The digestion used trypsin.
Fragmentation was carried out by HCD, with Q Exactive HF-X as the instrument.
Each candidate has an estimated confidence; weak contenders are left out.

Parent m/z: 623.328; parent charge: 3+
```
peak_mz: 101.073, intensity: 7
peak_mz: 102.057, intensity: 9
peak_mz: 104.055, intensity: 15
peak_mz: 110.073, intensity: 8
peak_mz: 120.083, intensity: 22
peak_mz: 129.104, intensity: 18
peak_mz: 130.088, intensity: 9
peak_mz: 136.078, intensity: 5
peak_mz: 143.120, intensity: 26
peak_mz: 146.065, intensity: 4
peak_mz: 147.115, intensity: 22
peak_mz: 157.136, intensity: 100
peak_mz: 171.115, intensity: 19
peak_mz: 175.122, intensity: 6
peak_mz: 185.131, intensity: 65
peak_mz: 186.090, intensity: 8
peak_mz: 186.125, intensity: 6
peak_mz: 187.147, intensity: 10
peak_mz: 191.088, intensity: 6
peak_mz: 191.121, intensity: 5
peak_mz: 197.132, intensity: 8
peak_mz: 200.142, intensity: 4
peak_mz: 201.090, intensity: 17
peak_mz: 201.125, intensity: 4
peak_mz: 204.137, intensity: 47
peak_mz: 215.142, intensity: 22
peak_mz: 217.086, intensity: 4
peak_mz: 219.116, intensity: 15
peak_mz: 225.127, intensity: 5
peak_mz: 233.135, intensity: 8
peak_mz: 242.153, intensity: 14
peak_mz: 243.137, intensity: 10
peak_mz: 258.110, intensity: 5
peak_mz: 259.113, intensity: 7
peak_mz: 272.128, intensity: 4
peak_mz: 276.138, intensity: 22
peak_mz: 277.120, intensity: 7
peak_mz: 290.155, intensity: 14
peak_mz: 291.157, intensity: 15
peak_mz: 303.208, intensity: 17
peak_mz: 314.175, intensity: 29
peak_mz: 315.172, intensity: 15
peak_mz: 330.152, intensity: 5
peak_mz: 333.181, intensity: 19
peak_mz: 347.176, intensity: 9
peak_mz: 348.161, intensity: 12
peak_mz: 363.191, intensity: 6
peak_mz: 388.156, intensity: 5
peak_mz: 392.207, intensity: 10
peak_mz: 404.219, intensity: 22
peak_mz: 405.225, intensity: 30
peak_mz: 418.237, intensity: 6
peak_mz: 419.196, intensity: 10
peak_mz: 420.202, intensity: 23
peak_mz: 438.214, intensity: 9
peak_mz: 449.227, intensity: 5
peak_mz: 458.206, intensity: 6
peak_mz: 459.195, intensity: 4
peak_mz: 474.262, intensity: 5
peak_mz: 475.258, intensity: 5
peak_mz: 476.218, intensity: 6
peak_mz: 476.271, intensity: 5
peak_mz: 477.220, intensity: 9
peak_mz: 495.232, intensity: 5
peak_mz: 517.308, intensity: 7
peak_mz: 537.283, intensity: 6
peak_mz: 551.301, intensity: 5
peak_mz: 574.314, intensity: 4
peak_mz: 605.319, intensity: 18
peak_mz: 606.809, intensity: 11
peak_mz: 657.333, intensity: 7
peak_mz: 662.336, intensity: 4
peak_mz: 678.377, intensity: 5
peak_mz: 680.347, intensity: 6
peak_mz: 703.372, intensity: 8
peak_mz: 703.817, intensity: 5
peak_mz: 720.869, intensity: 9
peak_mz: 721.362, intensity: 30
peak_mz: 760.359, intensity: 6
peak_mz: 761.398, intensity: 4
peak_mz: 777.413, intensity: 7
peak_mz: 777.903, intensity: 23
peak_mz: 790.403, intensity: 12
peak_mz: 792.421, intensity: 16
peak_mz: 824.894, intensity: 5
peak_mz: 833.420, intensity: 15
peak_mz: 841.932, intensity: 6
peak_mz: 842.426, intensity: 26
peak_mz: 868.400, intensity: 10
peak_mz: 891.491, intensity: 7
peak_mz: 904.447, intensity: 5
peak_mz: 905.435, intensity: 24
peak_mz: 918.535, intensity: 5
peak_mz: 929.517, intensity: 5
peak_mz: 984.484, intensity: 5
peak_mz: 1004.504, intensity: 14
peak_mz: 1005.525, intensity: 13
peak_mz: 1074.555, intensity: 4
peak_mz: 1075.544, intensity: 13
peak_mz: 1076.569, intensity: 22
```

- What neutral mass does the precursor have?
  1866.962 Da, which is the difference m/z − 1.00728 multiplied by 3.

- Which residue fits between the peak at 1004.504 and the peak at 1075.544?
  Observed 71.040, residue mass 71.037, matched to alanine (A).

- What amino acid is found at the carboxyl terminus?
  Lysine (K).

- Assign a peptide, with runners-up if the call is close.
  ALELGATHAVN[Deamidated]SGEVDGVK [98%]

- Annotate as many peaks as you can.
  102.057 imm E, 110.073 imm H, 129.104 y1-H2O, 130.088 y1-NH3, 147.115 y1, 157.136 a2, 185.131 b2, 242.153 internal-LGA, 272.128 internal-VDG, 303.208 y3, 314.175 b3, 418.237 y4, 517.308 y5, 606.809 y12²⁺, 657.333 y13²⁺, 703.372 y7, 721.362 y15²⁺, 777.903 y16²⁺, 790.403 y8, 833.420 y17-H2O²⁺, 842.426 y17²⁺, 905.435 y9, 1004.504 y10, 1075.544 y11

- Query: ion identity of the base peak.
  The peak at m/z 157.136 belongs to a2, i.e. the first 2 residues (AL), charge 1+, minus CO.

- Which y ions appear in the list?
  y1, y3, y4, y5, y7, y8, y9, y10, y11, y12, y13, y15, y16 and y17.

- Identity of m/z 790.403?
  Ion y8 is the peak at m/z 790.403: the last 8 residues (SGEVDGVK), charge 1+.

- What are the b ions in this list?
  b2 and b3.